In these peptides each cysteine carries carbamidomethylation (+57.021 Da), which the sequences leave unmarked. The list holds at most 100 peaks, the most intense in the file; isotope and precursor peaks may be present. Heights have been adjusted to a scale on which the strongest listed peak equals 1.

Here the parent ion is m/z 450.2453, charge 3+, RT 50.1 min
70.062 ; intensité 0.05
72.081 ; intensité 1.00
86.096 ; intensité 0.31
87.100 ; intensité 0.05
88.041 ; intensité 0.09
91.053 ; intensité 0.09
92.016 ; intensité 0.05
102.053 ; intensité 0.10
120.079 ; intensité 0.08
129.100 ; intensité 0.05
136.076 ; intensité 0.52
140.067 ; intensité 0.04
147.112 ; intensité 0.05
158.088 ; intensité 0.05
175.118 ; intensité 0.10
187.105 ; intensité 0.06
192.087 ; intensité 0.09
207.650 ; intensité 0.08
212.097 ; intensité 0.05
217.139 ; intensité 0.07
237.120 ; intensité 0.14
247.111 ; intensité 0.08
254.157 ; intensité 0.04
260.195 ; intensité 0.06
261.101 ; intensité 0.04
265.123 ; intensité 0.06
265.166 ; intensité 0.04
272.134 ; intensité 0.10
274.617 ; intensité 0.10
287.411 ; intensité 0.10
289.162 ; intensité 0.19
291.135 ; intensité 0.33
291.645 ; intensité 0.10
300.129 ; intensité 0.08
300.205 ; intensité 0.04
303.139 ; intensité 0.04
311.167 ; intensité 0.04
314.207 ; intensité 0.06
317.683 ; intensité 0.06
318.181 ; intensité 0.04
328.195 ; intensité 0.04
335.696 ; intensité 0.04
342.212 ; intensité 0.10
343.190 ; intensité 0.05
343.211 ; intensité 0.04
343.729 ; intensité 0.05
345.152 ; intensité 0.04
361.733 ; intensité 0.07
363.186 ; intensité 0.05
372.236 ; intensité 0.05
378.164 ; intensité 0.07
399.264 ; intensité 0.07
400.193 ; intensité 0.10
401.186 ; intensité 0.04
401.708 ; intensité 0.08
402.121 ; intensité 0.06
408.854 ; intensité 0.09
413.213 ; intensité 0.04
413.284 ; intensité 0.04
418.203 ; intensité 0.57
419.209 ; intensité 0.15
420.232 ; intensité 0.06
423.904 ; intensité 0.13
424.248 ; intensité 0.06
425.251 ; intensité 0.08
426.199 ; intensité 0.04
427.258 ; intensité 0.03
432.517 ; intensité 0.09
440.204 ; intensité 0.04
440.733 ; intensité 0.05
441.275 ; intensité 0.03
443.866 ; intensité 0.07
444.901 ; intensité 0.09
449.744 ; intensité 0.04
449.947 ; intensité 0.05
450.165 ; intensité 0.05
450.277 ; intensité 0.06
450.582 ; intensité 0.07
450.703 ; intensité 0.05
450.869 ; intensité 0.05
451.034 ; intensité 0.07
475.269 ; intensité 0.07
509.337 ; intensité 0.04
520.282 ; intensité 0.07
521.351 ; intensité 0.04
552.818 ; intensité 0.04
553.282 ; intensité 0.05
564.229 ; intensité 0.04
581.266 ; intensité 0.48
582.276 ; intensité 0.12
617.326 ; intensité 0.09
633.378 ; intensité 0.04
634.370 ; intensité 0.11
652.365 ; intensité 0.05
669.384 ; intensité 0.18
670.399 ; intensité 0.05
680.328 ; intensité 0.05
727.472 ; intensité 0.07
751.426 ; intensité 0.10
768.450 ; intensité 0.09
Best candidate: LGK[Carbamyl]VLDVYENR [leaning]; [Carbamyl]-LGKVLDVYENR [doubtful]
Protein: glutathione transferase (L484_009076, W9QLQ7) | Residues: 185-195 | Observed mass: 1347.714 Da
Fragment ions (first sequence):
ion	m/z
y_1	175.118
y_2	289.162
y_3	418.203
y_4	581.266
y_4^2	291.135
y_5	680.328
b_3	342.212
b_4	441.275
b_6	669.384
b_7	768.450
y_1-17	158.088
y_2-17	272.134
y_3-18	400.193
y_4-17	564.229
b_4-17	424.248
b_6-17	652.365
b_7-17	751.426
a_4	413.284
int GK[Carbamyl]V	328.195
int DVY	378.164
imm. V	72.081
imm. L/I	86.096
imm. E	102.053
imm. Y	136.076
imm. L/I M+1	87.100
b_3 M+1	343.211
y_3 M+1	419.209

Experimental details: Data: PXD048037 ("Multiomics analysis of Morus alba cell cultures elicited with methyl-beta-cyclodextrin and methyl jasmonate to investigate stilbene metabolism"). Sample: Morus alba. Conditions of this sample: material: suspension culture cells; extract: total protein, phenol extraction, tryptic digest. enzyme=trypsin. The peptide ions were fragmented by CID; the mass spectrometer was 6550 iFunnel Q-TOF LC/MS.